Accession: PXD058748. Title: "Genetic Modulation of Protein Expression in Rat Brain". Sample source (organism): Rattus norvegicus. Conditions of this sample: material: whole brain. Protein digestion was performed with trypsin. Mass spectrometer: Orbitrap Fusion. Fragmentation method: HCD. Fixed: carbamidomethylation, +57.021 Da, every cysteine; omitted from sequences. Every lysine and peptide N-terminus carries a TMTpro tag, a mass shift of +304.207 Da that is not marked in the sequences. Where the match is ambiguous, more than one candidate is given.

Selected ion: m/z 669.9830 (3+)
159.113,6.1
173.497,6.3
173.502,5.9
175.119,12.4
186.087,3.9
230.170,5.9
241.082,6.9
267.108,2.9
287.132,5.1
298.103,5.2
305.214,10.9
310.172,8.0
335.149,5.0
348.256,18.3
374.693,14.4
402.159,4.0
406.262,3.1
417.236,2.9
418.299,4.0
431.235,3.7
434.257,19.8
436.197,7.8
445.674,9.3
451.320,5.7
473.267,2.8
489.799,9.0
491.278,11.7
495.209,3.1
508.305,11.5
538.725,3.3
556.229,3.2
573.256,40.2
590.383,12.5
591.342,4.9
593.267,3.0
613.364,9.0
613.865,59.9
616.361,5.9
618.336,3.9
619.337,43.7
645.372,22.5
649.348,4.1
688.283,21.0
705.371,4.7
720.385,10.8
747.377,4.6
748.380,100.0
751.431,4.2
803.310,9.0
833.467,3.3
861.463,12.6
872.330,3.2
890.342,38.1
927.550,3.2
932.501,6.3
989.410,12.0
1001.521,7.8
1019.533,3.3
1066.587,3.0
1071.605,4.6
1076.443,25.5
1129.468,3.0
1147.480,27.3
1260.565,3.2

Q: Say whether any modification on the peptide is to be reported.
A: No modification to report.

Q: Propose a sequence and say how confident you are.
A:
1. EGQEIASVSDDHTCR | 99%

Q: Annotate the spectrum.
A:
175.119,y1
186.087,internal GQ
287.132,y4++
305.214,cleaved tag
335.149,y2
402.159,y6++
406.262,a1
434.257,b1
436.197,y3
445.674,y7++
473.267,b2-H2O
491.278,b2
495.209,y8++
538.725,y9++
556.229,y4-NH3
573.256,y4
591.342,a3
619.337,b3
688.283,y5
720.385,a4
748.380,b4
803.310,y6
833.467,a5
861.463,b5
872.330,y7-H2O
890.342,y7
932.501,b6
989.410,y8
1001.521,b7-H2O
1019.533,b7
1076.443,y9
1129.468,y10-H2O
1147.480,y10
1260.565,y11

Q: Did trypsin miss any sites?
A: Zero missed sites.